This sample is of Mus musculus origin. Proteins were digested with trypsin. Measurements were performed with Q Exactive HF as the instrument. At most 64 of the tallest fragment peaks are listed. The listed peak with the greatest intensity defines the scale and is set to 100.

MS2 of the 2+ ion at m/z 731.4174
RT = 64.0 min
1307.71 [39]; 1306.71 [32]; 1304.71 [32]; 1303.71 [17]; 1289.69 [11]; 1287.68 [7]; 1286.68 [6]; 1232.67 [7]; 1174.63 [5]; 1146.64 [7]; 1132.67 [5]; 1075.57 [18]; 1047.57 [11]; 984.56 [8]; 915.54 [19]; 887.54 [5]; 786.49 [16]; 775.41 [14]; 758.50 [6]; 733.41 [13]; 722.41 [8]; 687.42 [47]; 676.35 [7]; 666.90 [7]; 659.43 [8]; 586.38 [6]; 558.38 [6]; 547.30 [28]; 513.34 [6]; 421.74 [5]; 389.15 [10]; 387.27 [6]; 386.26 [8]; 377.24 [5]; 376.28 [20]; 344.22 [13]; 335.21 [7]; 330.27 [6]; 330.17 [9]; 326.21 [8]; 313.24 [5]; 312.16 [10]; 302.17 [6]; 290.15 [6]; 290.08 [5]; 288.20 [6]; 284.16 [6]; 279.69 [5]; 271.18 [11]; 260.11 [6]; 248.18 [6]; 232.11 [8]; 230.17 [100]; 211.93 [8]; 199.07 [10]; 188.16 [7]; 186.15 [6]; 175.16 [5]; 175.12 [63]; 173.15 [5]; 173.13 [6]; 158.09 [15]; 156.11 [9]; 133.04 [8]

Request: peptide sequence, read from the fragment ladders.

Precursor neutral mass is 1460.820 Da (m/z 731.4174, charge state 2+).

Beginning at water plus a proton (19.018), read the y ions from the C-terminus:
y1 175.12: +156.10 = R
y2 288.20: +113.08 = L/I
y3 387.27: +99.07 = V
y4 547.30: +160.03 = C(+57.02)
y5 676.35: +129.05 = E
y6 775.41: +99.06 = V
y7 1132.67: +357.26 = K(+229.16)
Final y -> MH+: 329.16 = a stretch that the mass alone does not identify

b ladder, read from the N-terminal end, beginning with a proton (1.007):
b? 330.17: +329.16 = a stretch that the mass alone does not identify
b? 687.42: +357.25 = K(+229.16)
b? 786.49: +99.07 = V
b? 915.54: +129.05 = E
b? 1075.57: +160.03 = C(+57.02)
b? 1174.63: +99.06 = V
Spacing between the final b ion and MH+ minus water: 269.19 = a gap that fits L/I + R (order open)

Reading, N- to C-terminus: [329.16 Da]K[TMT6plex]VEC[Carbamidomethyl]VLR (unresolved stretches are given as masses). L is written for L/I.

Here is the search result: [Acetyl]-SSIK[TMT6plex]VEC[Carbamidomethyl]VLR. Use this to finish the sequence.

[Acetyl]-SSI weighs 329.159, for the gap of 329.16.
The whole peptide comes to 1460.822 Da, against 1460.820 measured.

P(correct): 0.99
Peak assignments:
- 230.17: intact tag
- 175.12: y1
- 687.42: b4
- 547.30: y4
- 915.54: b6
- 1075.57: b7
- 786.49: b5
- 158.09: y1-NH3
- 775.41: y6
- 1047.57: a7
- 271.18: y2-NH3
- 199.07: b2-H2O
- 389.15: internal VEC[Carbamidomethyl]
- 312.16: b3-H2O
- 330.17: b3
- 133.04: immonium C(cam)
- 659.43: a4
- 722.41: precursor-H2O++
- 666.90: y9++
- 676.35: y5
- 1146.64: a8
- 586.38: internal K[TMT6plex]VE
- 558.38: internal SIK[TMT6plex]
- 758.50: a5
- 288.20: y2
- 302.17: a3
- 387.27: y3
- 1174.63: b8
- 1132.67: y7
- 887.54: a6